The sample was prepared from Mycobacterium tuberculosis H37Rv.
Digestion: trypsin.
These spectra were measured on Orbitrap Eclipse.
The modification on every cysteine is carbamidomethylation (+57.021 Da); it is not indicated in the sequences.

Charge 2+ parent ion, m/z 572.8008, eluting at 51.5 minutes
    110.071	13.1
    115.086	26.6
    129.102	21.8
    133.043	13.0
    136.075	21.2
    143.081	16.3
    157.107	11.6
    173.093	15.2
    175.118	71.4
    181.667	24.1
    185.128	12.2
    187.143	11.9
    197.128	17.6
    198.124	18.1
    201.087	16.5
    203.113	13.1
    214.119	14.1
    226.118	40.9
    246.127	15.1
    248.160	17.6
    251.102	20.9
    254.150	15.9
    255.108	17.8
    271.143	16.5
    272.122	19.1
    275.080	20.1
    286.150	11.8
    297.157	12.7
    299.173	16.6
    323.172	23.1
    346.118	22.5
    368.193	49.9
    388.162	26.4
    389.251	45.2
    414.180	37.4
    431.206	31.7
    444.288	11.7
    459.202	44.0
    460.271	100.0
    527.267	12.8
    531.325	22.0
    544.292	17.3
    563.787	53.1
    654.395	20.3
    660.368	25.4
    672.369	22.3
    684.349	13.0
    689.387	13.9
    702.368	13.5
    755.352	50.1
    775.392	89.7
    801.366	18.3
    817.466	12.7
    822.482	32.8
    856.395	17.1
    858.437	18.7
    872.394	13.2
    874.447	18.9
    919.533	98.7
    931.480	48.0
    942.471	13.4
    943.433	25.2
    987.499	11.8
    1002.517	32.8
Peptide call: AAAGVDESLVGR
Estimated confidence: 99%
PTMs: none | Calculated mass: 1143.5884 Da | Bonds covered: 8 of 11 | Protein's organism: Mycobacterium tuberculosis | Measured neutral mass: 1143.587 Da | Residues whose order the peaks leave open: L9-G11
Peak labels: 115.086 [a2], 143.081 [b2], 157.107 [y1-18], 175.118 [y1], 214.119 [b3], 271.143 [b4], 272.122 [GVD internal], 299.173 [AAGV internal], 444.288 [y4], 531.325 [y5], 563.787 [precursor-18(2+)], 660.368 [y6], 775.392 [y7], 874.447 [y8], 931.480 [y9], 1002.517 [y10]